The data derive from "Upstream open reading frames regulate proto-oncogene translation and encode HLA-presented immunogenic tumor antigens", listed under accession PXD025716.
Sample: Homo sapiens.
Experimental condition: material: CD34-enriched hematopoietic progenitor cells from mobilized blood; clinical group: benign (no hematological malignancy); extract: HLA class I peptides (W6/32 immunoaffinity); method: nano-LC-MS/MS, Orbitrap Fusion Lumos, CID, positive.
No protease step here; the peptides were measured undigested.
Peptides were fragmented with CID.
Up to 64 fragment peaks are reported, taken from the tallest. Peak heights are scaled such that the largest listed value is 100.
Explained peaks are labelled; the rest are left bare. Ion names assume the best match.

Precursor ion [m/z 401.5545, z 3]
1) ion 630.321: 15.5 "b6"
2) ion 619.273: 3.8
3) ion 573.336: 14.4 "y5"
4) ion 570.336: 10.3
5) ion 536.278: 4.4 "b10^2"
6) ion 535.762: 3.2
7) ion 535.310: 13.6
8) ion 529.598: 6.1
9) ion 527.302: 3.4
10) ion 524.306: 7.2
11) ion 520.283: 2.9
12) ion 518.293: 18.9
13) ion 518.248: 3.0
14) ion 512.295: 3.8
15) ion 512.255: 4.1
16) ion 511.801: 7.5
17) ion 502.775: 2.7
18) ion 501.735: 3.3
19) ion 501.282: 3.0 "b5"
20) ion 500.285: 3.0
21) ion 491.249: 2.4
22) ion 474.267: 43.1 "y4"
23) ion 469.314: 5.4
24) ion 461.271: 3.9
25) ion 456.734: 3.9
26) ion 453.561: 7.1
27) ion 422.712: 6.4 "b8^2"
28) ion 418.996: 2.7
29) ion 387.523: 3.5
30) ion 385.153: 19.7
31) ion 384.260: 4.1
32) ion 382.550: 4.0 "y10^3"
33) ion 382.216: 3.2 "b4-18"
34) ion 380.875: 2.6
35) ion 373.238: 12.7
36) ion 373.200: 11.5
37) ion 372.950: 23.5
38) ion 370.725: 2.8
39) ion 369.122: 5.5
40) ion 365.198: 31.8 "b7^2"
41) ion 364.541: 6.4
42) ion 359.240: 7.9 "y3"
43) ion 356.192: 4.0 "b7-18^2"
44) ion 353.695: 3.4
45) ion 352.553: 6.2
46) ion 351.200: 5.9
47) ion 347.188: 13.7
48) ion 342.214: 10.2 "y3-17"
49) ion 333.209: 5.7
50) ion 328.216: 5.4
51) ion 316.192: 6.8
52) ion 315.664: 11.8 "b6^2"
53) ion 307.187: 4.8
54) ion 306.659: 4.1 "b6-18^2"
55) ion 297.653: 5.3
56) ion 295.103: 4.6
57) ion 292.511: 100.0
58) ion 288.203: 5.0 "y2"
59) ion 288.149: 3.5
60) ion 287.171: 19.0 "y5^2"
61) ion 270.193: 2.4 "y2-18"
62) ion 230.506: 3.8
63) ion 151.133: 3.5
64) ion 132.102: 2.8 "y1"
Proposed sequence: GRVSTEVDARL
ID confidence: 0.99
Competing matches: none close
Monoisotopic mass: 1201.6415 Da
Precursor mass error: +0.1 ppm
Share of listed intensity explained: 33%
Protein: Transaldolase (TALDO1, P37837)
Taxon: Homo sapiens
Observed mass: 1201.642 Da
Residues whose order the peaks leave open: R2-T5